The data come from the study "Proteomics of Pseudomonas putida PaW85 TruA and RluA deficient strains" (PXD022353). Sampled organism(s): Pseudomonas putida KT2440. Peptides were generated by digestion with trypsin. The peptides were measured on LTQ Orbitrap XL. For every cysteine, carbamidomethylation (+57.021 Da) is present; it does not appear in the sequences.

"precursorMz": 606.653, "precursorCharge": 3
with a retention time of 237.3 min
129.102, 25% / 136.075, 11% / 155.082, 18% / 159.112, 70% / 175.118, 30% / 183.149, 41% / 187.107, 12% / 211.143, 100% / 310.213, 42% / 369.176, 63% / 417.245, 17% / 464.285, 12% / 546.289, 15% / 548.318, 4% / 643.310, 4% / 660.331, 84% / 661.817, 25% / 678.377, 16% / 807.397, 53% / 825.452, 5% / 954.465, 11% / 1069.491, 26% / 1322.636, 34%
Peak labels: y1 +R = 175.118; y3 +LE = 417.245; y4 +E = 546.289; y5 +N = 660.331; y6 +F = 807.397; y7 +F = 954.465; y8 +D = 1069.491; y11 +PGV = 1322.636; y11^2 = 661.817; b2 +SV = 187.107; a2 = 159.112; int. PG = 155.082; int. PL-CO = 183.149; int. PL = 211.143; int. VPL = 310.213; int. PGVD = 369.176; int. PLVPG = 464.285
Suggested sequence: SVPLVPGVDFFNELER, 0.99
Molecular formula: C84H128N20O25 | Theoretical neutral mass: 1816.9359 Da | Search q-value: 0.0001 | Protein: Aminotransferase (alaC, Q88PN2) | Location: 148-163 | Species: Pseudomonas putida | Residues whose order the peaks leave open: S1-V2, P3-V5, P6-V8, L14-E15